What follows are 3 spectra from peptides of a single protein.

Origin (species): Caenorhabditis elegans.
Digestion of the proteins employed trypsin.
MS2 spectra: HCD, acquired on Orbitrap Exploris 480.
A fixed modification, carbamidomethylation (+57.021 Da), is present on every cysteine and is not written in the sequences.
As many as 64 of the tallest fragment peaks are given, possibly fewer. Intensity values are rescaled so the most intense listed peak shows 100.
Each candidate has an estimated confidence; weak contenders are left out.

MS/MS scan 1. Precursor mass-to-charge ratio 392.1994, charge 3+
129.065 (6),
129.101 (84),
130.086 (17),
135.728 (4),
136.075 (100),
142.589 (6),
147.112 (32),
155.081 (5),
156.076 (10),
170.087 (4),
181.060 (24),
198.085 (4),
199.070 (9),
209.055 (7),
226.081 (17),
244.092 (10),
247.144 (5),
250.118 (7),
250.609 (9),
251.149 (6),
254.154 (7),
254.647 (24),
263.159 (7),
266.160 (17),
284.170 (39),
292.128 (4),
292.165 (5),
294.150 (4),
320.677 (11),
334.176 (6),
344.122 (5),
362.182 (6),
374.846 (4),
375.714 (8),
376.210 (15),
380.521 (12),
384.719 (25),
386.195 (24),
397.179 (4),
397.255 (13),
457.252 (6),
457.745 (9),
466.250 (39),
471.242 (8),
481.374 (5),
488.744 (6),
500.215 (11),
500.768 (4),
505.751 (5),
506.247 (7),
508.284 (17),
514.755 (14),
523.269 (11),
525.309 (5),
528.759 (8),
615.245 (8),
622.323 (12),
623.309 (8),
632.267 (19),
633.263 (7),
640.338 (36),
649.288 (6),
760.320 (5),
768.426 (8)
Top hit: ENYKDQIHK [99%]
Peak assignments:
y_1-H2O: 129.101
y_1-NH3: 130.086
imm Y: 136.075
y_2++: 142.589
y_1: 147.112
b_2-H2O: 226.081
b_2: 244.092
internal IH: 251.149
y_4-NH3++: 254.647
y_4++: 263.159
y_2-H2O: 266.160
y_2: 284.170
internal YK: 292.165
y_5++: 320.677
y_6-H2O++: 375.714
y_6-NH3++: 376.210
y_6++: 384.719
p-H2O+++: 386.195
y_3: 397.255
y_7-H2O++: 457.252
y_7-NH3++: 457.745
y_7++: 466.250
y_4-NH3: 508.284
y_8-NH3++: 514.755
y_8++: 523.269
y_4: 525.309
y_5-H2O: 622.323
y_5-NH3: 623.309
b_5-H2O: 632.267
y_5: 640.338
b_6-H2O: 760.320
y_6: 768.426

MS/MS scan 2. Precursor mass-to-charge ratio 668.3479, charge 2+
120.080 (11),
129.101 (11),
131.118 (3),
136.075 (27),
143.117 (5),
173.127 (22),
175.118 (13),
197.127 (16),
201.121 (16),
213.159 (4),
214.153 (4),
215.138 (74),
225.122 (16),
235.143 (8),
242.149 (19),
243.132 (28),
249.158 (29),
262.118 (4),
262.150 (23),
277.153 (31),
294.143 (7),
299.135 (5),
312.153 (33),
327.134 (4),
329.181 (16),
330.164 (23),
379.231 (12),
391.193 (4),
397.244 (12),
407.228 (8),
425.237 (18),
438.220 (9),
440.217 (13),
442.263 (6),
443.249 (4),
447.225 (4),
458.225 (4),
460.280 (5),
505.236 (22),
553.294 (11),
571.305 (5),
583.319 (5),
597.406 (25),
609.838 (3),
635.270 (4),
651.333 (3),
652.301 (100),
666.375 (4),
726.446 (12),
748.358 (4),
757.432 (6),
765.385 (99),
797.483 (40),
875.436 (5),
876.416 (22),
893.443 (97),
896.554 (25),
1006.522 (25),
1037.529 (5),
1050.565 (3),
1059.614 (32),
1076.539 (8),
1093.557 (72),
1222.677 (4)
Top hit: ELSLQIFNESR [99%]
Peak assignments:
imm F: 120.080
internal LS-CO: 173.127
y_1: 175.118
internal LS: 201.121
internal LQ-CO: 214.153
a_2: 215.138
b_2-H2O: 225.122
internal LQ: 242.149
b_2: 243.132
internal FN: 262.118
y_2: 262.150
b_3-H2O: 312.153
internal SLQ: 329.181
b_3: 330.164
y_3: 391.193
b_4-H2O: 425.237
y_7-H2O++: 438.220
internal LSLQ: 442.263
b_4: 443.249
y_7++: 447.225
y_4: 505.236
b_5-H2O: 553.294
b_5: 571.305
y_5-NH3: 635.270
y_5: 652.301
b_6-H2O: 666.375
y_6-NH3: 748.358
y_6: 765.385
y_7-H2O: 875.436
y_7-NH3: 876.416
y_7: 893.443
y_8: 1006.522
y_9-NH3: 1076.539
y_9: 1093.557

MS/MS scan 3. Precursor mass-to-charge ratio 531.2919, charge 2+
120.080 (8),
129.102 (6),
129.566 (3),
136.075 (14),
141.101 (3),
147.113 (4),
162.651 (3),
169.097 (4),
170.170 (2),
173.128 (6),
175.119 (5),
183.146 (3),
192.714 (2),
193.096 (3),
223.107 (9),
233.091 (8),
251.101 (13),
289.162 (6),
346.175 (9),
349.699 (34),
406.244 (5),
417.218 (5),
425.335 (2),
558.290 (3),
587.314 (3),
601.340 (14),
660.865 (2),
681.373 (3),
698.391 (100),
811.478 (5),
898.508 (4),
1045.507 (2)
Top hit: YSIPALQGGR [99%]
Peak assignments:
imm Y: 136.075
internal PA-CO: 141.101
internal PA: 169.097
y_1: 175.119
a_2: 223.107
b_2-H2O: 233.091
b_2: 251.101
y_3: 289.162
b_3-H2O: 346.175
y_7++: 349.699
y_8++: 406.244
y_4: 417.218
y_6: 601.340
y_7-NH3: 681.373
y_7: 698.391
y_8: 811.478
y_9: 898.508

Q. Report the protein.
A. ATP-dependent RNA helicase laf-1 (laf-1, D0PV95).

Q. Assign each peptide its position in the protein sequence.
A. YSIPALQGGR (260-269), ELSLQIFNESR (326-336), ENYKDQIHK (354-362).

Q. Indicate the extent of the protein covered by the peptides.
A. Residues covered: 30; residues in the protein: 708; coverage: 4%.